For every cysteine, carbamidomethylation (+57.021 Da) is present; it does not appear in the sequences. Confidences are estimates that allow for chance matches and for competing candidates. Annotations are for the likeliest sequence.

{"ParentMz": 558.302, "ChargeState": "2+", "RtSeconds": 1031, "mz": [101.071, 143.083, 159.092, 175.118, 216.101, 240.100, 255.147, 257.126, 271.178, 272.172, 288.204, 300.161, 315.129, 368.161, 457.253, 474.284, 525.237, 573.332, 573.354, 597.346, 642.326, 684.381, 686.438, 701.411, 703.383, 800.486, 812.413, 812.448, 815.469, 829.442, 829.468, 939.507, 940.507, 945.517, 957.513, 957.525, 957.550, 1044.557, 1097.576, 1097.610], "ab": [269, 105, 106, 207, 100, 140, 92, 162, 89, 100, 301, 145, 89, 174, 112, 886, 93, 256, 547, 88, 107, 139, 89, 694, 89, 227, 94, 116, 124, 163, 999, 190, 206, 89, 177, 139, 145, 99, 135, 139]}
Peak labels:
y1 175.118
y2 288.204
y3 474.284
y4 573.354
y5 701.411
y6 829.468
y7 957.525
y8 1044.557
b6 642.326
y2-NH3 271.178
y3-NH3 457.253
y5-NH3 684.381
y6-NH3 812.448
y7-NH3 940.507
b5-H2O 525.237
SQ internal 216.101
QQ internal 257.126
Q immonium 101.071
W immonium 159.092
Possible peptides:
#1 ASQQQVWLR, 99%
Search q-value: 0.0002

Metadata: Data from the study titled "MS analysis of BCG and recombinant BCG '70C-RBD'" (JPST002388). The protease here was trypsin. Instrument: TripleTOF 5600.